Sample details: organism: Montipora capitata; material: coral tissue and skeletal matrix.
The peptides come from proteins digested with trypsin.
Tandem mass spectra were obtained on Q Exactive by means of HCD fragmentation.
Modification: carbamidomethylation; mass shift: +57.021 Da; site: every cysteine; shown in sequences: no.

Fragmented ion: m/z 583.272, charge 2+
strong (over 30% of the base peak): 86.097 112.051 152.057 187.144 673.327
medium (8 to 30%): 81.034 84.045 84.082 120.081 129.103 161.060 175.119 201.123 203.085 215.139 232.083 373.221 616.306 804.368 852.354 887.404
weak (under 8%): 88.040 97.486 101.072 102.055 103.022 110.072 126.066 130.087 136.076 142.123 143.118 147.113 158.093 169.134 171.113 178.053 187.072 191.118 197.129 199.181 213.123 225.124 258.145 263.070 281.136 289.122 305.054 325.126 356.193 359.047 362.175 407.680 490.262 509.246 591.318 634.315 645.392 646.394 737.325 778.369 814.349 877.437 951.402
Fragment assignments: 84.045 Imm-E-H2O | 86.097 Imm-L/I | 102.055 Imm-E | 158.093 y1-NH3 | 175.119 y1 | 187.144 a2 | 197.129 b2-H2O | 215.139 b2 | 356.193 y3-NH3 | 362.175 b3 | 373.221 y3 | 616.306 y6 | 673.327 y7 | 804.368 y8 | 887.404 y9-CH4SO | 951.402 y9
Proposed peptides:
1) TIM[Oxidation]MGGGEPTR, probability 0.99
Formula: C46H80N14O17S2
Matched intensity: 39%
Bonds covered: 6 of 10
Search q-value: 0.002
Order taken from the database: T1-I2, G6-E8, P9-T10